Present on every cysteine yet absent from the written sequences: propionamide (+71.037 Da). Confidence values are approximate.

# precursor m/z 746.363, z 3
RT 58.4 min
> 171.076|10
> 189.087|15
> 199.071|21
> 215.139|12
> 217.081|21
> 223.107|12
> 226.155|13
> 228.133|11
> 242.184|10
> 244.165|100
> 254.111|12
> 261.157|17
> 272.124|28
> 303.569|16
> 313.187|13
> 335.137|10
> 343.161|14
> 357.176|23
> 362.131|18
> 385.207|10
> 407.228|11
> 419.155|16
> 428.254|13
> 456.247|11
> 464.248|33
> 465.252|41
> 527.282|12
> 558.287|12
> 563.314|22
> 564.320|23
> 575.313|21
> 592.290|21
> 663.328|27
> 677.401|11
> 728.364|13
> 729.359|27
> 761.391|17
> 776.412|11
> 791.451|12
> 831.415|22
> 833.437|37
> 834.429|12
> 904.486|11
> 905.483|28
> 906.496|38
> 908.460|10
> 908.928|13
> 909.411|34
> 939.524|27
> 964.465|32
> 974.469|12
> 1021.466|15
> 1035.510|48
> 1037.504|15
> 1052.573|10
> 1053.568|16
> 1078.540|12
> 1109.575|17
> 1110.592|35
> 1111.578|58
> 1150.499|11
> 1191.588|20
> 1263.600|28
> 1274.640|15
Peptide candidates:
#1 TSTIQEGKEPEEFWNSLGGK	90%
Mods: none
Share of listed intensity explained: 18%
From protein: Scinderin (SCIN, Q28046)
Position in protein: 577-596
Observed mass: 2236.067 Da
Order not fixed by the main ion series: T1-S2, T3-E9, P10-E11, N15-L17, G18-K20
Ion assignments:
> 171.076|10 "b2-H2O"
> 189.087|15 "b2"
> 199.071|21 "n/a"
> 215.139|12 "n/a"
> 217.081|21 "n/a"
> 223.107|12 "n/a"
> 226.155|13 "n/a"
> 228.133|11 "n/a"
> 242.184|10 "n/a"
> 244.165|100 "n/a"
> 254.111|12 "n/a"
> 261.157|17 "y3"
> 272.124|28 "b3-H2O"
> 303.569|16 "n/a"
> 313.187|13 "n/a"
> 335.137|10 "n/a"
> 343.161|14 "n/a"
> 357.176|23 "n/a"
> 362.131|18 "n/a"
> 385.207|10 "b4-H2O"
> 407.228|11 "n/a"
> 419.155|16 "n/a"
> 428.254|13 "n/a"
> 456.247|11 "n/a"
> 464.248|33 "n/a"
> 465.252|41 "n/a"
> 527.282|12 "n/a"
> 558.287|12 "y6-NH3"
> 563.314|22 "n/a"
> 564.320|23 "n/a"
> 575.313|21 "y6"
> 592.290|21 "n/a"
> 663.328|27 "n/a"
> 677.401|11 "n/a"
> 728.364|13 "n/a"
> 729.359|27 "n/a"
> 761.391|17 "y7"
> 776.412|11 "n/a"
> 791.451|12 "n/a"
> 831.415|22 "n/a"
> 833.437|37 "n/a"
> 834.429|12 "n/a"
> 904.486|11 "n/a"
> 905.483|28 "n/a"
> 906.496|38 "n/a"
> 908.460|10 "y8"
> 908.928|13 "y16-H2O++"
> 909.411|34 "y16-NH3++"
> 939.524|27 "n/a"
> 964.465|32 "n/a"
> 974.469|12 "b9"
> 1021.466|15 "n/a"
> 1035.510|48 "n/a"
> 1037.504|15 "y9"
> 1052.573|10 "n/a"
> 1053.568|16 "n/a"
> 1078.540|12 "n/a"
> 1109.575|17 "n/a"
> 1110.592|35 "n/a"
> 1111.578|58 "n/a"
> 1150.499|11 "n/a"
> 1191.588|20 "n/a"
> 1263.600|28 "y11"
> 1274.640|15 "n/a"
Probable second peptide in the scan: ADIGVAMGIAGSDVSK, charge 2, m/z 745.88; its peaks: b4 at 357.176, b5 at 456.247, b6 at 527.282, y6 at 592.290, y7 at 663.328, y8 at 776.412, y9 at 833.437, y11 at 1035.510

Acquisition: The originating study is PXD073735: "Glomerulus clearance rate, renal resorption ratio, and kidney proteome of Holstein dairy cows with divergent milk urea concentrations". Sample from Bos taurus. Conditions of this sample: strain: German Holstein; material: kidney cortex and medulla; medium: total mixed ration, 15% crude protein. The proteins had been digested by trypsin. Instrument of acquisition: Q Exactive HF.